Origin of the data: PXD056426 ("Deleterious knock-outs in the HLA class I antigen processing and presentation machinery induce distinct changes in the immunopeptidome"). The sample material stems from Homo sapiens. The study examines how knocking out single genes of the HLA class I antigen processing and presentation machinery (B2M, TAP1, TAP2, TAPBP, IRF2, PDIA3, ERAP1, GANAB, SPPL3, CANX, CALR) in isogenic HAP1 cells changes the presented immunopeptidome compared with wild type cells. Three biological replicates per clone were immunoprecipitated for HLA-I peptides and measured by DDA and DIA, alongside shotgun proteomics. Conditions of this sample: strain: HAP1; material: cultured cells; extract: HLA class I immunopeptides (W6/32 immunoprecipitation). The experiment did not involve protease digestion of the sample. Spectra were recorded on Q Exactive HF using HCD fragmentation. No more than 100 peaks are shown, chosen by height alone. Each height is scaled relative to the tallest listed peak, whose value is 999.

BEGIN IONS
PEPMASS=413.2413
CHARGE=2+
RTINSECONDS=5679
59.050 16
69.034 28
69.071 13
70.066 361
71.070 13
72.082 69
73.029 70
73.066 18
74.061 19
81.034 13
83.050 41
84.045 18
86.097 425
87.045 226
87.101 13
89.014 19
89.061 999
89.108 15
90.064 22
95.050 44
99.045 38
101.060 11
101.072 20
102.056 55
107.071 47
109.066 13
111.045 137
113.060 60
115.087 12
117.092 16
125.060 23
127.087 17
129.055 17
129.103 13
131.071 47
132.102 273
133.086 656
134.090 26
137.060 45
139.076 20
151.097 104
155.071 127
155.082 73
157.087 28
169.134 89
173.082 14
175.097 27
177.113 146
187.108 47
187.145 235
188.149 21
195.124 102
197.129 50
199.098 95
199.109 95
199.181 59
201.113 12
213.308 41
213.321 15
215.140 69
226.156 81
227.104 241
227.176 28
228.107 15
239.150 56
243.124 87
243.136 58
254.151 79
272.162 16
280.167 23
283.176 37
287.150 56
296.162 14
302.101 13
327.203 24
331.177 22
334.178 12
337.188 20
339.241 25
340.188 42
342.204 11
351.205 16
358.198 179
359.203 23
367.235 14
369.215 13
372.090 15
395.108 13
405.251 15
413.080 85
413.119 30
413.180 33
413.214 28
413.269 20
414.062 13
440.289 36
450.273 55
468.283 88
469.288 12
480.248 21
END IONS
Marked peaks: 70.066 is Imm-P, 71.070 is Imm-P 13C, 72.082 is Imm-V, 74.061 is a1+, 84.045 is Imm-E-H2O, 86.097 is Imm-L/I, 87.101 is Imm-L/I 13C, 102.056 is Imm-E, 132.102 is y1+, 187.145 is a2+, 188.149 is a2+ 13C, 197.129 is b2-H2O+, 215.140 is b2+, 243.136 is y2-H2O+, 254.151 is b3-H2O+, 272.162 is b3+, 340.188 is y3-H2O+, 351.205 is b4-H2O+, 358.198 is y3+, 359.203 is y3+ 13C, 367.235 is int. LGPV, 369.215 is b4+, 440.289 is a5+, 450.273 is b5-H2O+, 468.283 is b5+, 469.288 is b5+ 13C
Match: TLGPVPEI (0.95)
Error: +4.4 ppm; Intensity explained: 32%; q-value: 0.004; Protein: Probable rRNA-processing protein EBP2 (EBNA1BP2, Q99848); Observed mass: 824.468 Da; Order not shown by the fragments: T1-L2, P6-E7